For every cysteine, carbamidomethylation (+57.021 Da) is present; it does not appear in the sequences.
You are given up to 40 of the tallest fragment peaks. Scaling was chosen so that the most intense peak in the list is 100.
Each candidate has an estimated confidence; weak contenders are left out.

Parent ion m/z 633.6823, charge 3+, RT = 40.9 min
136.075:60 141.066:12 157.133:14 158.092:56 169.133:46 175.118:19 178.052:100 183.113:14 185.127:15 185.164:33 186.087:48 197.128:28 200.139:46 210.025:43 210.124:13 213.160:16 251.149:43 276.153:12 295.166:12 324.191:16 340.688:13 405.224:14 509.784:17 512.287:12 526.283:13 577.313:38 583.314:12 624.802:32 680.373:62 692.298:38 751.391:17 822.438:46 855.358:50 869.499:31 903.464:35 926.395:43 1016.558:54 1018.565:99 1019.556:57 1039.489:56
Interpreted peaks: y2 at 276.15 | y4 at 512.29 | y5 at 583.31 | y6 at 680.37 | y6++ at 340.69 | y7 at 751.39 | y8 at 822.44 | y10 at 1018.57 | y10++ at 509.78 | b2 at 186.09 | a2 at 158.09 | internal PAHV at 405.22 | internal PVTVE at 526.28
Potential peptides:
1) NAGPVTVELPVAAPAHVKE | high, 90%
Precursor error: -0.6 ppm | Bond coverage: 8 of 18 | Observed mass: 1898.025 Da

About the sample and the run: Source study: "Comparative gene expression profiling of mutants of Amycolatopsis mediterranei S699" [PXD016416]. Sample from Amycolatopsis mediterranei S699. Sample conditions: material: cells. Protease used: trypsin. What were the spectra measured on? Q Exactive.